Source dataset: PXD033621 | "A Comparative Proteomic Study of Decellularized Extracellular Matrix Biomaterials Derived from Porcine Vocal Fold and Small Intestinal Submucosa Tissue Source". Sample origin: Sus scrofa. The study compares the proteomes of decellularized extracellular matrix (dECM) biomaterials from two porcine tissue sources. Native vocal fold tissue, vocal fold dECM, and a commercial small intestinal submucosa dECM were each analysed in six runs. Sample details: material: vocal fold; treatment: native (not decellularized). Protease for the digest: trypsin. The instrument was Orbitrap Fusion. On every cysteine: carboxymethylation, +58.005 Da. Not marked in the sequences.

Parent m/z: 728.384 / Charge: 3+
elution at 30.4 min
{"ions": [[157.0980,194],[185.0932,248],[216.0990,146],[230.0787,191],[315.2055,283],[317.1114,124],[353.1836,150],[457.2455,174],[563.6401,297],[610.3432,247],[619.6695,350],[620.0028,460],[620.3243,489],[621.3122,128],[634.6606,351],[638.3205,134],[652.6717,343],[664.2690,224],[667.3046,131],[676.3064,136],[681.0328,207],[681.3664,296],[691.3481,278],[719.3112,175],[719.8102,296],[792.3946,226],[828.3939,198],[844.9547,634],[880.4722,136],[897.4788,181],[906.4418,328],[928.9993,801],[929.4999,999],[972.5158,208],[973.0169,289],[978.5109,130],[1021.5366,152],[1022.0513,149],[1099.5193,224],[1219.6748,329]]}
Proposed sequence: AAPSPAPAEATPPKPGEAEVPAK
ID confidence: 0.90
Intensity explained: 45% | Backbone bonds with an ion: 9 of 22 | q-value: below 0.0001 | Observed mass: 2182.130 Da | Stretches of unproven order: P7-E9, A10-T11, P12-K14, P15-V20, P21-K23
Ions assigned:
315.2055 y3
897.4788 y9
1219.6748 y12
610.3432 y12++
844.9547 y17++
880.4722 y18++
928.9993 y19++
972.5158 y20++
681.0328 y21+++
792.3946 b9
353.1836 int APSP
681.3664 y21+++ M+1
929.4999 y19++ M+1
973.0169 y20++ M+1